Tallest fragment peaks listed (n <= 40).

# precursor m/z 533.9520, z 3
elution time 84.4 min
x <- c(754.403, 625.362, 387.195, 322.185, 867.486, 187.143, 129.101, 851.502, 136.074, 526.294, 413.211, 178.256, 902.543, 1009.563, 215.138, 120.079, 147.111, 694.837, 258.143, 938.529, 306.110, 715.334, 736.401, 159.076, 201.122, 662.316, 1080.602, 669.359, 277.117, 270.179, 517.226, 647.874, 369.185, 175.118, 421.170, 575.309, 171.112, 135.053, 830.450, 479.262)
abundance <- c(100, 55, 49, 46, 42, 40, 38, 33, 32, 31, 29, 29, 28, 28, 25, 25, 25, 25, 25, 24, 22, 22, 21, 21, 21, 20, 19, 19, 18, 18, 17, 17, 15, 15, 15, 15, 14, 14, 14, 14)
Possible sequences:
* TGM(+15.99)LTAAAIEVLHEK (99%)
Mods: oxidation on M3
Calculated monoisotopic mass: 1598.8338 Da
Mass error: +0.2 ppm
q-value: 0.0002
Neutral mass: 1598.834 Da
Order not fixed by the main ion series: T1-G2, L4-T5, H13-E14
Peaks accounted for: 147.111: y1, 413.211: y3, 526.294: y4, 625.362: y5, 754.403: y6, 867.486: y7, 938.529: y8, 1009.563: y9, 1080.602: y10, 647.874: y12++, 159.076: b2, 306.110: b3, 662.316: b7, 129.101: y1-H2O, 258.143: y2-H2O, 736.401: y6-H2O, 715.334: b8-H2O, 187.143: LT-CO internal, 215.138: LT internal, 479.262: EVLH internal

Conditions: Conditions of this sample: organism: Saccharomyces cerevisiae. Proteins were digested with trypsin. The fragments were produced by HCD.